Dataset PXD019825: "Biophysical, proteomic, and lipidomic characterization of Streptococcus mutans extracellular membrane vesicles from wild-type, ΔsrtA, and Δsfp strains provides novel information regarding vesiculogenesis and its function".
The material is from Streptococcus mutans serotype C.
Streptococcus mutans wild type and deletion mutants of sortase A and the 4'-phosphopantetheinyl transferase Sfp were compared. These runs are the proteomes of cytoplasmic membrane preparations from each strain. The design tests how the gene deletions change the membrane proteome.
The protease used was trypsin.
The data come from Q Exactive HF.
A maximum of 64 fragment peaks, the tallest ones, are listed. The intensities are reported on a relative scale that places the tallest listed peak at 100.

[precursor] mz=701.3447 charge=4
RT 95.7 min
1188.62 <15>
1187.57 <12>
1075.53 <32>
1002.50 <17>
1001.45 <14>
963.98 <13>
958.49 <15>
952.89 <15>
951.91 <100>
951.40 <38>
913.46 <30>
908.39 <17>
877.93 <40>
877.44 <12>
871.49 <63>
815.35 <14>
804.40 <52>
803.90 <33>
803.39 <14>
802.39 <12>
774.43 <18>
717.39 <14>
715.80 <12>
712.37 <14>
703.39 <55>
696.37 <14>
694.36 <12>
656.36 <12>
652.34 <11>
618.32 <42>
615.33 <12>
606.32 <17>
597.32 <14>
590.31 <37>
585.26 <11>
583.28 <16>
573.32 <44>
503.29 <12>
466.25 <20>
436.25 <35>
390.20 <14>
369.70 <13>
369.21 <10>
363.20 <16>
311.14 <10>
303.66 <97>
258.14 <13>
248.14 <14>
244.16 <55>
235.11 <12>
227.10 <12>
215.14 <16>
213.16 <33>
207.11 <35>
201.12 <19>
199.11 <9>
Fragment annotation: y3 +DQK = 390.20; y4 +I = 503.29; y5 +S = 590.31; y6 +I = 703.39; y7 +A = 774.43; y8 +P = 871.49; y8++ = 436.25; y22++ = 1187.57; y2-NH3 = 258.14; y17-H2O++ = 877.93; int. LSPA = 369.21; int. PAISID = 597.32
Call: [-17.0265]-QFLGNM[+15.9949]DKPDVDSIDGLSPAISIDQK - probable, 90%
Modifications: cyclisation to pyroglutamate on the N-terminus and oxidation on M6; Molecular formula: C121H192N30O44S; Calculated monoisotopic mass: 2801.3429 Da; Protein match: UvrABC system protein A (uvrA, P72481); Location: 64-89; Neutral mass: 2801.350 Da; Order not fixed by the main ion series: Q1-G4, N5-S18, D24-K26